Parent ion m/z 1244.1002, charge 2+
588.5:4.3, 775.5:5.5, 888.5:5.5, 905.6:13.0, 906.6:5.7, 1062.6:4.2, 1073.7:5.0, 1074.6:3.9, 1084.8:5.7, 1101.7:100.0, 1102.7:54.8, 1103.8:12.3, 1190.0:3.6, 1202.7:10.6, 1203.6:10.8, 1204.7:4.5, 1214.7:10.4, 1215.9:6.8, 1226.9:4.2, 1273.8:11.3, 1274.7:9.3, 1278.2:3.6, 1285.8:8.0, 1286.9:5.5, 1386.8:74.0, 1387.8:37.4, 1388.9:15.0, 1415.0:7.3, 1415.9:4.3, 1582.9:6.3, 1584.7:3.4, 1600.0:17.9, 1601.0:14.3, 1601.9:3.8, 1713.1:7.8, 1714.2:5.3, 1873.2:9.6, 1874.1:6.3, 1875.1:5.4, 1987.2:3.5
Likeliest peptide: GFC(cam)HLC(cam)IGQEAIPVGMENVLSR
Certainty: 0.90
Chemical formula: C106H171N31O32S3; Share of listed intensity explained: 84%; Cleavages seen: 9 of 21; Precursor neutral mass: 2486.186 Da; Order not shown by the fragments: G1-L5, G8-Q9, P13-V14, G15-E17, N18-R22
Fragment assignments:
588.5	y5
905.6	y8
1101.7	y10
1214.7	y11
1285.8	y12
1415.0	y13
1600.0	y15
1713.1	y16
1873.2	y17
775.5	b6
1073.7	b9
1202.7	b10
1273.8	b11
1386.8	b12
1582.9	b14
1084.8	y10-NH3
906.6	y8 isotope
1074.6	b9 isotope
1102.7	y10 isotope
1274.7	b11 isotope
1286.9	y12 isotope
1387.8	b12 isotope
1415.9	y13 isotope
1601.0	y15 isotope
1714.2	y16 isotope
1874.1	y17 isotope

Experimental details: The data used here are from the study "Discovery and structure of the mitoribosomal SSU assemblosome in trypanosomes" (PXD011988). The biological material was derived from Trypanosoma brucei brucei TREU927. Enzymatic digestion was performed using trypsin. Acquisition instrument: LTQ Orbitrap Elite. Fragment m/z values are accurate only to about 0.5.